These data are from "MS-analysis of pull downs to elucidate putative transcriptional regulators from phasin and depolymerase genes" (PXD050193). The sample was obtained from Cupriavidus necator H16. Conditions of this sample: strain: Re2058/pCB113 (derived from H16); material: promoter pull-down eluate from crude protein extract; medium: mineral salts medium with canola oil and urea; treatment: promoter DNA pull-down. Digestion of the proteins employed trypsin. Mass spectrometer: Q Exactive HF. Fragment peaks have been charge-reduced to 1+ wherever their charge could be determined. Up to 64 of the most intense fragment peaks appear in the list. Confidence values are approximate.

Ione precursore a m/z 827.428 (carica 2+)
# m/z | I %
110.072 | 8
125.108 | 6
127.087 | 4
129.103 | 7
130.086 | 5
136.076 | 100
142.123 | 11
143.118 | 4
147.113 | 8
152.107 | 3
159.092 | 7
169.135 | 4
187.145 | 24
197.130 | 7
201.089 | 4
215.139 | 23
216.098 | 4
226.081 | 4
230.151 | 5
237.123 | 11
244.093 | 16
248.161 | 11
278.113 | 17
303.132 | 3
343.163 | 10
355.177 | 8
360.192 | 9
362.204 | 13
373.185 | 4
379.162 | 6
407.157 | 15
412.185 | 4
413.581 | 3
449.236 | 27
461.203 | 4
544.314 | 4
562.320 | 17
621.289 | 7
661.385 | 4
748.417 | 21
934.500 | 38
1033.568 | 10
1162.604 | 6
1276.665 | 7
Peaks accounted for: y1-H2O+ (129.103); y1-NH3+ (130.086); Imm-Y (136.076); y1+ (147.113); Imm-W (159.092); a2+ (187.145); b2-H2O+ (197.130); b2+ (215.139); int NT (216.098); int NE-H2O (226.081); y2-H2O+ (230.151); int NE (244.093); y2+ (248.161); int YN (278.113); int SNT (303.132); int NEV (343.163); int VWS-H2O (355.177); b3-H2O+ (360.192); y3+ (362.204); int VWS (373.185); int TYN (379.162); int YNE (407.157); y4+ (449.236); y5-H2O+ (544.314); y5+ (562.320); b5+ (621.289); y6+ (661.385); y7+ (748.417); y8+ (934.500); y9+ (1033.568); y10+ (1162.604); y11+ (1276.665)
Possible peptides:
#1 LTYNEVWSVLSNTK - 99%
Calculated monoisotopic mass: 1652.8410 Da | Matched intensity: 87% | Cleavages seen: 12 of 13 | Stretches of unproven order: L1-T2